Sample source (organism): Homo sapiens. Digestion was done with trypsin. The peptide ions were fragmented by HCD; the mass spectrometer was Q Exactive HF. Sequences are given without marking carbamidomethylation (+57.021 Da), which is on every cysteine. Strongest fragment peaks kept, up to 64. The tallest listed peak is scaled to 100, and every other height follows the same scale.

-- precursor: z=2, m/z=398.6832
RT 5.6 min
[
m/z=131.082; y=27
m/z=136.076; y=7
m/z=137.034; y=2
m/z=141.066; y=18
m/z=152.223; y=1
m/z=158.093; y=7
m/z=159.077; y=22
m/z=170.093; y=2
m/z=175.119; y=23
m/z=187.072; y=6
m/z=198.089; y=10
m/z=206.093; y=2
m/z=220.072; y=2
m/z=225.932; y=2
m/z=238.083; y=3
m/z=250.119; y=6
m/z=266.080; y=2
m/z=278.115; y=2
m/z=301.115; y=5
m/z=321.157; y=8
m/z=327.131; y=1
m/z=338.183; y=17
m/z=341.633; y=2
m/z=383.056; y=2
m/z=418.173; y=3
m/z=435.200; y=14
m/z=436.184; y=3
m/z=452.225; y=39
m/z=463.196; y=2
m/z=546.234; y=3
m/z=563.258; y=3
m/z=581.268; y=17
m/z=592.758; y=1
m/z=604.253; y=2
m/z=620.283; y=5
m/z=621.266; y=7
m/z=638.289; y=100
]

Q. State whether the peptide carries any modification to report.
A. No.

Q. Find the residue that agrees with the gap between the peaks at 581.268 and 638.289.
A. A gap of 57.021 fits glycine (G), residue mass 57.021.

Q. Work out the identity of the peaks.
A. 175.119 (y1 +R), 338.183 (y2 +Y), 452.225 (y3 +N), 581.268 (y4 +E), 638.289 (y5 +G), 159.077 (b2 +GT), 158.093 (y1-NH3), 321.157 (y2-NH3), 435.200 (y3-NH3), 563.258 (y4-H2O), 620.283 (y5-H2O), 621.266 (y5-NH3), 141.066 (b2-H2O), 198.089 (b3-H2O), 327.131 (b4-H2O), 131.082 (a2), 187.072 (internal GE), 250.119 (internal NY-CO), 278.115 (internal NY), 301.115 (internal GEN), 136.076 (immonium Y)

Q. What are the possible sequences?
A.
1. GTGENYR [firm]

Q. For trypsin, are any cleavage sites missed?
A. Count: 0.